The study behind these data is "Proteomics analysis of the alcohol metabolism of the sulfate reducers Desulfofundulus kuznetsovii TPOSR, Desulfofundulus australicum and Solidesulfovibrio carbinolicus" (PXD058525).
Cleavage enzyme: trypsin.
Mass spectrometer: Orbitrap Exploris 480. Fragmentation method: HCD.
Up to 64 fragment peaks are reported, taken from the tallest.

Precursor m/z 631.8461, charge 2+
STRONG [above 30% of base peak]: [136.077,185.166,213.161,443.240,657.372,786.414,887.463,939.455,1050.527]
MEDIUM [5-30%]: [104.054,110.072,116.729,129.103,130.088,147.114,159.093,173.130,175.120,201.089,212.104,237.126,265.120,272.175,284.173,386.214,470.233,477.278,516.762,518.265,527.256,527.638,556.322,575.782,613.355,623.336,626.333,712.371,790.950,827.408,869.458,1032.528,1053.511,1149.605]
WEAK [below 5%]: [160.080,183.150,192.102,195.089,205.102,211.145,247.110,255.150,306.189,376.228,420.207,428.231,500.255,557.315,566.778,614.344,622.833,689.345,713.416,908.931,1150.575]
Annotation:
mz,ion
175.120,y1
272.175,y2
386.214,y3
443.240,y4
556.322,y5
657.372,y6
786.414,y7
887.463,y8
1050.527,y9
1149.605,y10
213.161,b2
376.228,b3
477.278,b4
255.150,y2-NH3
869.458,y8-H2O
1032.528,y9-H2O
516.762,y9-H2O 2+
689.345,b6-H2O
185.166,a2
622.833,parent-H2O 2+
623.336,parent-NH3 2+
212.104,int. NP
237.126,int. YT-CO
247.110,int. YT-H2O
265.120,int. YT
136.077,immonium Y
ID: LVYTETIGNPR
Confidence: 0.99
PTMs: none
Molecular formula: C56H91N15O18
Monoisotopic mass: 1261.6667 Da
Precursor error: +8.7 ppm
Explained intensity: 68%
Cleavages seen: 10 of 10
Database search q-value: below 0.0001